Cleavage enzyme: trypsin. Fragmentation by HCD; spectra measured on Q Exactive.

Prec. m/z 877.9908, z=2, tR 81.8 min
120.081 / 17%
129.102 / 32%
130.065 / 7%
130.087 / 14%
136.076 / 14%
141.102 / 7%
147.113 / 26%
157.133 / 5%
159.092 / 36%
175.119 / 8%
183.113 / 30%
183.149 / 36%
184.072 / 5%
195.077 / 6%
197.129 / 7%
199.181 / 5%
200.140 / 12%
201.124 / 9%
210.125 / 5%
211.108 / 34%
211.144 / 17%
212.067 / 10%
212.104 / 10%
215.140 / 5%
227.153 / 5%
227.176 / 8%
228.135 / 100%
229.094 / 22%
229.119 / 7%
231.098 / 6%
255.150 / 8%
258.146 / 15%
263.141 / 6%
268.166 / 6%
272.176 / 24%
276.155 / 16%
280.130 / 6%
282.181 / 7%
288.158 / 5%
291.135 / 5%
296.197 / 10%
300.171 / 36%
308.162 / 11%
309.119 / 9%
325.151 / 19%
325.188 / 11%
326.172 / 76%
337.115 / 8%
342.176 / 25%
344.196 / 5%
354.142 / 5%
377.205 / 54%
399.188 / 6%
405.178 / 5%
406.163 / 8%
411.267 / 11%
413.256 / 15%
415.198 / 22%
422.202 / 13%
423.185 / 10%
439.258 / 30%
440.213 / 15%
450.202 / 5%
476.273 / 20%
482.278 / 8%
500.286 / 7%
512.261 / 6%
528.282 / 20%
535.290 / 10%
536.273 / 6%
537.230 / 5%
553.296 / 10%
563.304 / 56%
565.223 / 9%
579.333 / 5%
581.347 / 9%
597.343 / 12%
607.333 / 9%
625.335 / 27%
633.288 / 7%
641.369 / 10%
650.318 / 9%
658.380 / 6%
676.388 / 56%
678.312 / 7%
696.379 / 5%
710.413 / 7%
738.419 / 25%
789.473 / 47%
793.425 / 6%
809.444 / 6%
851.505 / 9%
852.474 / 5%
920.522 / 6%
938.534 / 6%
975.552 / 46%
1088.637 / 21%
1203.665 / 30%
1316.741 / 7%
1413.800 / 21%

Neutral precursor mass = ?
With 1.00728 as the proton mass, (m/z − 1.00728) × 2 = 1753.967 Da.

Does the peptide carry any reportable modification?
No, there is none to report.

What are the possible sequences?
1) LNNPLDLWILSVTEK | 99%

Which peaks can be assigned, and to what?
y(1)-H2O = 129.10; y(1)-NH3 = 130.09; y(1) = 147.11; immonium W = 159.09; int(LS-H2O) = 183.11; int(PL-CO) = 183.15; int(IL-CO) = 199.18; a(2) = 200.14; int(LS) = 201.12; b(2)-H2O = 210.13; b(2)-NH3 = 211.11; int(PL) = 211.14; int(NP) = 212.10; int(IL) = 227.18; b(2) = 228.14; int(NN) = 229.09; int(LD) = 229.12; int(TE) = 231.10; y(2)-H2O = 258.15; int(LW-CO) = 272.18; y(2) = 276.16; int(SVT) = 288.16; int(LW) = 300.17; b(3)-NH3 = 325.15; int(NPL) = 325.19; int(PLD) = 326.17; b(3) = 342.18; y(3) = 377.21; int(LWI) = 413.26; int(DLW) = 415.20; b(4)-NH3 = 422.20; int(PLDL) = 439.26; int(NPLD) = 440.21; y(4) = 476.27; int(WILS) = 500.29; int(LDLW) = 528.28; b(5)-NH3 = 535.29; y(5) = 563.30; int(PLDLW) = 625.34; b(6)-NH3 = 650.32; y(6)-H2O = 658.38; y(6) = 676.39; int(PLDLWI) = 738.42; y(7) = 789.47; y(8) = 975.55; y(9) = 1088.64; y(10) = 1203.67; y(11) = 1316.74; y(12) = 1413.80